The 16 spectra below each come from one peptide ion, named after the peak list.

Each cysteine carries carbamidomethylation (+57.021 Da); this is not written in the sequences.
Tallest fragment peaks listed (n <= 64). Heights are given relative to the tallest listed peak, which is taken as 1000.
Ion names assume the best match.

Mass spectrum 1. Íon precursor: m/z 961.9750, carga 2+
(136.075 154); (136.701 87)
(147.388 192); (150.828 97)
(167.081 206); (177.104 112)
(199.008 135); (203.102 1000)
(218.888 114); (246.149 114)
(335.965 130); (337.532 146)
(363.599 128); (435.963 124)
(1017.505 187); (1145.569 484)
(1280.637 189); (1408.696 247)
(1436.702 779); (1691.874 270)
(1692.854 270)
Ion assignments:
136.075 → immonium Y
203.102 → y2+
1017.505 → b9+
1145.569 → b10+
1408.696 → a12+
1436.702 → b12+
Call: TNEFNRLAAQYQPSVPS isolated at M+1
Confidence: 90%

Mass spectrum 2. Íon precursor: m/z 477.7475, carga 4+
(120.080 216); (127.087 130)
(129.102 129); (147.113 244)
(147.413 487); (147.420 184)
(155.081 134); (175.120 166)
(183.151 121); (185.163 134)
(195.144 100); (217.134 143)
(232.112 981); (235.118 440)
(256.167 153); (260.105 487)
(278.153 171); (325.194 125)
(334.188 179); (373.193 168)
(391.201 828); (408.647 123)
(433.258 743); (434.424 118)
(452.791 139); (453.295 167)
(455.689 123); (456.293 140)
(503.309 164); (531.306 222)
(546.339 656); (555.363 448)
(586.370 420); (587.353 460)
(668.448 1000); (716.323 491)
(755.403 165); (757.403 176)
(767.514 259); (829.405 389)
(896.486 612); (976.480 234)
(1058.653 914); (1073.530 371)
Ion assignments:
120.080 → immonium F
129.102 → y1-H2O+
147.113 → y1+
217.134 → b4++
235.118 → b2+
334.188 → b3+
433.258 → b4+
546.339 → b5+
716.323 → y6+
829.405 → y7+
976.480 → y8+
1073.530 → y9+
Call: PHVVIMTGPFLDSEHTK
Confidence: 99%

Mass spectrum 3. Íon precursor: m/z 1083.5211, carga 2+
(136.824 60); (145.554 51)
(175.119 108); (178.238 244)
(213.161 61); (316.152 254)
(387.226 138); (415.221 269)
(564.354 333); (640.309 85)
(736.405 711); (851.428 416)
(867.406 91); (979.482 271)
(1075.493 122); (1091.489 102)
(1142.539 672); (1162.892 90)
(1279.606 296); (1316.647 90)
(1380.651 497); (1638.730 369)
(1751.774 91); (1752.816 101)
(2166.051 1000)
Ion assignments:
175.119 → y1+
213.161 → int. VL
316.152 → b3+
387.226 → a4+
415.221 → b4+
564.354 → y4+
640.309 → y10++
736.405 → y6+
851.428 → y7+
867.406 → y14-H2O++
979.482 → y8+
1142.539 → y9+
1279.606 → y10+
1380.651 → y11+
1638.730 → y13+
2166.051 → p+
Call: ISDVLEETHYQN(deam)GDYIIR
Confidence: 99%

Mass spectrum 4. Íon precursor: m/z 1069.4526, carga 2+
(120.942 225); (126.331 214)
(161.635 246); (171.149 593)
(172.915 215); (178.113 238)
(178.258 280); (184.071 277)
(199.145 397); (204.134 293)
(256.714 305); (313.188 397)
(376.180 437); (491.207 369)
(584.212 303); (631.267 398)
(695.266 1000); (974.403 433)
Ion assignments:
171.149 → a2+
199.145 → b2+
204.134 → y2+
313.188 → b3+
376.180 → y4+
491.207 → y5+
631.267 → y7-CH4SO+
695.266 → y7+
974.403 → y10-CH4SO+
Call: VVNSEGDWNVEDVGM(ox)DGN(deam)GK
Confidence: 85%

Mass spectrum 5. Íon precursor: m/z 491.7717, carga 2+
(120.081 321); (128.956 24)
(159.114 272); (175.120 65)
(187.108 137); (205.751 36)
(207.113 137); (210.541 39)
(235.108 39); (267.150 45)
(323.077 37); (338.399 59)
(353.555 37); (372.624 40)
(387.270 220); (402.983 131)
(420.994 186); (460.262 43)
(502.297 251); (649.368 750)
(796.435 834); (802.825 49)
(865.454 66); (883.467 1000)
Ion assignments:
120.081 → immonium F
159.114 → a2+
175.120 → y1+
187.108 → b2+
207.113 → int. SF-CO
235.108 → int. SF
387.270 → y3+
502.297 → y4+
649.368 → y5+
796.435 → y6+
865.454 → y7-H2O+
883.467 → y7+
Call: VSFFDLVR
Confidence: 99%

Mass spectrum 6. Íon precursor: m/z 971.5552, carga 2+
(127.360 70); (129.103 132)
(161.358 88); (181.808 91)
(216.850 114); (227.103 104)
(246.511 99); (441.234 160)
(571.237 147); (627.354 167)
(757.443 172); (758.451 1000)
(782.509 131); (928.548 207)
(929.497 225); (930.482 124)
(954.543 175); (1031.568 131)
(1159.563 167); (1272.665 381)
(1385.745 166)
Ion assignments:
129.103 → y1-H2O+
441.234 → int. LETP
782.509 → b7+
929.497 → y8+
1159.563 → y10+
1272.665 → y11+
1385.745 → y12+
Call: KLSNLLLETPQTEDLVK isolated at M+1
Confidence: 85%

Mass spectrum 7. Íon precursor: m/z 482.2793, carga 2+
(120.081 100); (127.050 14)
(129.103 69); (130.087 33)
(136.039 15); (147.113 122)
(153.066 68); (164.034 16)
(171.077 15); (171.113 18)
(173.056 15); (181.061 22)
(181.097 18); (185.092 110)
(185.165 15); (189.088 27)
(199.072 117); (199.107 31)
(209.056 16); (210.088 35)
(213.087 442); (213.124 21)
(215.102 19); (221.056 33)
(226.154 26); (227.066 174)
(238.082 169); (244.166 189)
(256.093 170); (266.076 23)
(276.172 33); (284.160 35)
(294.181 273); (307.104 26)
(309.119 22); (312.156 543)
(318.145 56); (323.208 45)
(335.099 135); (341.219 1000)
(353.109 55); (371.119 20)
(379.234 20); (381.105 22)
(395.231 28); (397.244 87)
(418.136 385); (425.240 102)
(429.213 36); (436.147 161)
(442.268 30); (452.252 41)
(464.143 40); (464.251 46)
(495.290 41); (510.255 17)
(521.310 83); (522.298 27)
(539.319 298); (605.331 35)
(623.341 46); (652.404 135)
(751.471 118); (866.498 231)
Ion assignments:
129.103 → y1-H2O+
130.087 → y1-NH3+
147.113 → y1+
171.113 → int. PT-CO
181.097 → int. PT-H2O
185.092 → a2+
199.107 → int. PT
213.087 → b2+
213.124 → y4-NH3++
215.102 → int. DV
226.154 → y2-H2O+
244.166 → y2+
284.160 → a3+
312.156 → b3+
323.208 → y3-H2O+
341.219 → y3+
397.244 → a4+
425.240 → b4+
442.268 → y4+
521.310 → y5-H2O+
522.298 → b5+
539.319 → y5+
605.331 → b6-H2O+
623.341 → b6+
652.404 → y6+
751.471 → y7+
866.498 → y8+
Call: PDVIPTPPK
Confidence: 99%

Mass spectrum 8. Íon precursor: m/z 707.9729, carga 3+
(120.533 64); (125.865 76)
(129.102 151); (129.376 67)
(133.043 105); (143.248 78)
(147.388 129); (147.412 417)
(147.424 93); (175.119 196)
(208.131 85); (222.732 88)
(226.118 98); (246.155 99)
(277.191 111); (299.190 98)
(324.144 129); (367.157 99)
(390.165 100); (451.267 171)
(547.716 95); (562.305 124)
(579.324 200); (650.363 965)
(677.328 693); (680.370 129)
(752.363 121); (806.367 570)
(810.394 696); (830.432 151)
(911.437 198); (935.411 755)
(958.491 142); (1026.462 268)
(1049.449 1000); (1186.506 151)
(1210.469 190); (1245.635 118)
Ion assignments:
133.043 → immonium C(cam)
175.119 → y1+
451.267 → y3+
562.305 → b4+
579.324 → y4+
650.363 → y5+
677.328 → b5+
806.367 → b6+
810.394 → y6+
911.437 → y7+
935.411 → b7+
1026.462 → y8+
1186.506 → y9+
1210.469 → b9+
Call: YRELDEECDTCAQYLR isolated at M+1
Confidence: 99%

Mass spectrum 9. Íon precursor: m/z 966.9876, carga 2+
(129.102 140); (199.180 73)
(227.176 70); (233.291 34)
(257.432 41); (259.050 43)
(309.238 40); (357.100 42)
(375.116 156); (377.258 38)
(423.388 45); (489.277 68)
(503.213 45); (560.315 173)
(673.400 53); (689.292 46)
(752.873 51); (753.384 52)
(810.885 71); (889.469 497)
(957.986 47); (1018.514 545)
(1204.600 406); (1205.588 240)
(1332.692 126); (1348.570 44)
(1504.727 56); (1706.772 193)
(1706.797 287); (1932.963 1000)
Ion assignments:
199.180 → a2+
227.176 → b2+
375.116 → int. SN(deam)GD
489.277 → y4+
560.315 → y5+
673.400 → y6+
752.873 → y13++
889.469 → y8+
957.986 → p-H2O++
1018.514 → y9+
1204.600 → y10+
1332.692 → y11+
1504.727 → y13+
1706.797 → y15+
1932.963 → p+
Call: LLSN(deam)GDKWESEIASNIR
Confidence: 90%

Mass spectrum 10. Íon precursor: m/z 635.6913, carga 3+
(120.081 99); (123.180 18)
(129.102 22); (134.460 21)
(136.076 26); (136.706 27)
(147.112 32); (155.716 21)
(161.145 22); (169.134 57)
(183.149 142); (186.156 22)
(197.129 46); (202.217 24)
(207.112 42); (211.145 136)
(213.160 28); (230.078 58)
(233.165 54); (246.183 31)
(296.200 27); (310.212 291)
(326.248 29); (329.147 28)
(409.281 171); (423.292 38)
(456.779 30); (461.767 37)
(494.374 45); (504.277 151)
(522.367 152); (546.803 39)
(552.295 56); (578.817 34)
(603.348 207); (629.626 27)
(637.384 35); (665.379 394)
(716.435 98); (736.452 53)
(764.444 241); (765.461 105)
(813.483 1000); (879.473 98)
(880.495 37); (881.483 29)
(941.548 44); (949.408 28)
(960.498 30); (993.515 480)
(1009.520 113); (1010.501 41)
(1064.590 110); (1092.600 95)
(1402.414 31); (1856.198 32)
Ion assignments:
120.081 → immonium F
129.102 → y1-H2O+
147.112 → y1+
169.134 → int. VP-CO
183.149 → int. PL-CO
197.129 → int. VP
211.145 → int. PL
213.160 → int. LV
230.078 → int. N(deam)N
310.212 → int. VPL
329.147 → int. VN(deam)N
409.281 → int. VPLV
456.779 → y8++
504.277 → y4+
546.803 → b9++
552.295 → b4+
603.348 → y5+
637.384 → a5+
665.379 → b5+
716.435 → y6+
736.452 → a6+
764.444 → b6+
813.483 → y7+
879.473 → b7+
993.515 → b8+
1064.590 → a9+
1092.600 → b9+
Call: RTFFLVN(deam)NVPLVTQQK
Confidence: 95%

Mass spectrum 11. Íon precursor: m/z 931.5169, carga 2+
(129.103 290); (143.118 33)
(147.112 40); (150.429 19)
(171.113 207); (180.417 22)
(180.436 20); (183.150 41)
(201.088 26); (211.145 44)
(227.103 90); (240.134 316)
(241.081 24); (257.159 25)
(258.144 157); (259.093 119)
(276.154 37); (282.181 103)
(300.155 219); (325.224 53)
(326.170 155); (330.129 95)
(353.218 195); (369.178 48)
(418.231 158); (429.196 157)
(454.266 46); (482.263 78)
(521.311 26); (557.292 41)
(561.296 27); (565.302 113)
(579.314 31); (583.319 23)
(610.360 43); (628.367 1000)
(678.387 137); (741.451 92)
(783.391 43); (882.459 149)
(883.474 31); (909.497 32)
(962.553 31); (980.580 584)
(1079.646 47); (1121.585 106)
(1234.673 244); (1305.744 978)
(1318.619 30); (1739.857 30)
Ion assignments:
129.103 → y1-H2O+
143.118 → a2+
147.112 → y1+
171.113 → b2+
183.150 → int. IP-CO
201.088 → int. AE
211.145 → int. IP
227.103 → int. PE
240.134 → int. PAA
241.081 → int. EE-H2O
258.144 → y2-H2O+
259.093 → int. EE
276.154 → y2+
282.181 → int. AIP
300.155 → b3+
326.170 → int. PEV
330.129 → int. AEE
353.218 → int. PAAI
418.231 → y4+
429.196 → b4+
454.266 → int. KPEV
482.263 → int. PIAAE
557.292 → b5+
561.296 → b11++
565.302 → int. PEVPAA
610.360 → y6-H2O+
628.367 → y6+
741.451 → y7+
783.391 → b7+
882.459 → b8+
980.580 → y10+
1079.646 → y11+
1121.585 → b11+
1234.673 → b12+
1305.744 → y13+
Call: VAEEKPEVPAAIPIAAEK
Confidence: 99%

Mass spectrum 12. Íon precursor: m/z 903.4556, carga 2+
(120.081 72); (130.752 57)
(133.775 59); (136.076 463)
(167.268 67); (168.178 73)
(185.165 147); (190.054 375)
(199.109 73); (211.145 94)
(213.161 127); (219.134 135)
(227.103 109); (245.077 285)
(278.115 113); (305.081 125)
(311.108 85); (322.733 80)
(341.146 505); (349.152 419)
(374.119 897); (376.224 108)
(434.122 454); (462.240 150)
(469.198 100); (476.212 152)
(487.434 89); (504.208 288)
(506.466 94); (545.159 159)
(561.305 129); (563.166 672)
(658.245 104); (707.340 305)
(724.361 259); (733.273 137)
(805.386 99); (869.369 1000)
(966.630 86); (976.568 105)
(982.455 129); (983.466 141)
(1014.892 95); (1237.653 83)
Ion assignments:
136.076 → immonium Y
185.165 → a2+
213.161 → b2+
219.134 → y2+
341.146 → int. PEN
349.152 → int. YNA
376.224 → b3+
504.208 → int. PENY
561.305 → b5+
707.340 → b6-NH3+
724.361 → b6+
869.369 → y7+
982.455 → y8+
983.466 → y8+ M+1
Call: VLYNAYVLPENYM(ox)SI isolated at M+1
Confidence: 85%

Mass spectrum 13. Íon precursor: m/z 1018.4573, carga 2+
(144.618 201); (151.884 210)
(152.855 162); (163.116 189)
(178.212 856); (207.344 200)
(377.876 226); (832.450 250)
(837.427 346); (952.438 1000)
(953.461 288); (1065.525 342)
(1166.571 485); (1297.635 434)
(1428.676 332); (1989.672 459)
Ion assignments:
837.427 → y7+
952.438 → y8+
1065.525 → y9+
1166.571 → y10+
1297.635 → y11+
1428.676 → y12+
Call: LSDEYMMTLN(deam)SFQATQR
Confidence: 90%

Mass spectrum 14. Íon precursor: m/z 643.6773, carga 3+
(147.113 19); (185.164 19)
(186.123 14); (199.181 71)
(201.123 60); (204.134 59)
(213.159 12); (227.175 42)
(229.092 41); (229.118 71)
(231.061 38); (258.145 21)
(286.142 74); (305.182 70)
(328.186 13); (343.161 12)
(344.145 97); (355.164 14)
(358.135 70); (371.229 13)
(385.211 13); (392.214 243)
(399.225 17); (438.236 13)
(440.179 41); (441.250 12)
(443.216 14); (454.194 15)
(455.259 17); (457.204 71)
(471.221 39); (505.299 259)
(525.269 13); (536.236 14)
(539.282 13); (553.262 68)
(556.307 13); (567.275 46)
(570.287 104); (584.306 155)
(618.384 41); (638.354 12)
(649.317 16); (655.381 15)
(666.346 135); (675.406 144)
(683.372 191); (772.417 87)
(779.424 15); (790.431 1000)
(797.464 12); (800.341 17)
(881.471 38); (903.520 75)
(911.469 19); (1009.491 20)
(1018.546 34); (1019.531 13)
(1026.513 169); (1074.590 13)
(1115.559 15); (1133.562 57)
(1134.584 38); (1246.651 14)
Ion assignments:
147.113 → y1+
185.164 → int. VL-CO
186.123 → y2-H2O+
199.181 → a2+
201.123 → int. IS
204.134 → y2+
213.159 → int. VL
227.175 → b2+
229.092 → int. NN
229.118 → int. EV
231.061 → int. DD
286.142 → int. IN(deam)G
305.182 → y3+
328.186 → int. VLD
343.161 → int. NEV
344.145 → int. LDD
358.135 → int. NNE
371.229 → int. GIIS
392.214 → y4+
399.225 → int. IN(deam)GI
438.236 → b4-NH3+
443.216 → int. VLDD
455.259 → b4+
457.204 → int. NNEV
471.221 → int. INNE
505.299 → y5+
556.307 → a5+
567.275 → b5-NH3+
584.306 → b5+
618.384 → y6+
655.381 → a6+
666.346 → b6-NH3+
675.406 → y7+
683.372 → b6+
772.417 → y8-H2O+
779.424 → b7-NH3+
790.431 → y8+
903.520 → y9+
1009.491 → b9-NH3+
1018.546 → y10+
1026.513 → b9+
1115.559 → y11-H2O+
1133.562 → y11+
1246.651 → y12+
Call: LINNEVLDDIN(deam)GIISTGK
Confidence: 99%

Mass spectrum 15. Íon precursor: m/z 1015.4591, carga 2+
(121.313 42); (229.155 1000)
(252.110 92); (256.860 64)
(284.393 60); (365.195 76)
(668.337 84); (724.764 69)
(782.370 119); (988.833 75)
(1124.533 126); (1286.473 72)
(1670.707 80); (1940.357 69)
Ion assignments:
229.155 → y2+
252.110 → b2+
365.195 → b3+
782.370 → b7+
1124.533 → b10+
Call: NHLTAMNWGVEDTSGGMPL
Confidence: 90%

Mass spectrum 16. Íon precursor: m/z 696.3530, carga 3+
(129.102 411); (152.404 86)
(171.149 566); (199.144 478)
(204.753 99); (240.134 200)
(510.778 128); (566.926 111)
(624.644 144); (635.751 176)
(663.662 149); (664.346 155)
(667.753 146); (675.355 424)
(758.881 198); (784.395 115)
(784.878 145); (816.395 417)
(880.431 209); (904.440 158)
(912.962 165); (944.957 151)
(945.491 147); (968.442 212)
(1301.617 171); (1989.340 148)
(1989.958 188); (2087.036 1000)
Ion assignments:
129.102 → y1-H2O+
171.149 → a2+
199.144 → b2+
510.778 → b9++
758.881 → y14++
784.395 → y15-CH4SO++
816.395 → y15++
880.431 → y16++
904.440 → b17-H2O++
912.962 → y17-CH4SO++
944.957 → y17++
968.442 → y9+
1301.617 → y12+
2087.036 → p+
Call: VVEKN(deam)SKPHVSVM(ox)TSQGDK
Confidence: 90%

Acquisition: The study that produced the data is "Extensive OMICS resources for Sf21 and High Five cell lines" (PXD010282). The study's record names Spodoptera frugiperda and Trichoplusia ni. The proteins had been digested by trypsin. The software merged each recognised isotope cluster into one peak at charge 1.